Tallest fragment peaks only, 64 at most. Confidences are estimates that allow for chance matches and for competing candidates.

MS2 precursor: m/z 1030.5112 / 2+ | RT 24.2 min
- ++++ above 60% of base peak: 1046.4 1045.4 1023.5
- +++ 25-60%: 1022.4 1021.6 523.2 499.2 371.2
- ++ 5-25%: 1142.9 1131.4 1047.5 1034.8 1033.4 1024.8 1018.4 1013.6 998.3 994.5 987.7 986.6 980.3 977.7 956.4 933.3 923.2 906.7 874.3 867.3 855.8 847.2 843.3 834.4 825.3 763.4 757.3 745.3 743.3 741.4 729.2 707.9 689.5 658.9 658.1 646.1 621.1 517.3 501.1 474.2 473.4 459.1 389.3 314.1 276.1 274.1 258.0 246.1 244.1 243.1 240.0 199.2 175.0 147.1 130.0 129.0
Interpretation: RVDQTNELTEEVEQLEK
Estimated probability: 99%
Molecular formula: C85H142N24O35 | Monoisotopic mass: 2059.0069 Da | Matched intensity: 21% | Bond coverage: 10 of 16 | Neutral mass: 2059.008 Da | Residues whose order the peaks leave open: R1-D3, T5-E7, T9-E10, V12-E13
Matched peaks: 129.0 -> y1-H2O+ or a1+, 147.1 -> y1+, 276.1 -> y2+, 371.2 -> b3+, 389.3 -> y3+, 499.2 -> b4+, 517.3 -> y4+, 745.3 -> y6+, 843.3 -> b7+, 874.3 -> y7+, 956.4 -> b8+, 1021.6 -> precursor-H2O++, 1022.4 -> precursor-NH3++

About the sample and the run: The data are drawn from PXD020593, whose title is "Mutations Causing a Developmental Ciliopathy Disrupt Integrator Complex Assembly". The study's record names Drosophila melanogaster and Homo sapiens. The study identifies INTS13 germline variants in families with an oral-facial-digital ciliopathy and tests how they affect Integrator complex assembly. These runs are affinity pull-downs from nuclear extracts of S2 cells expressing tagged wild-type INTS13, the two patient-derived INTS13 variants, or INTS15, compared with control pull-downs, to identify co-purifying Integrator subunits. Experimental condition: strain: S2. The proteins underwent trypsin digestion. Acquisition was done on Orbitrap Fusion. Fragment masses are of low resolution, good to about 0.5 m/z.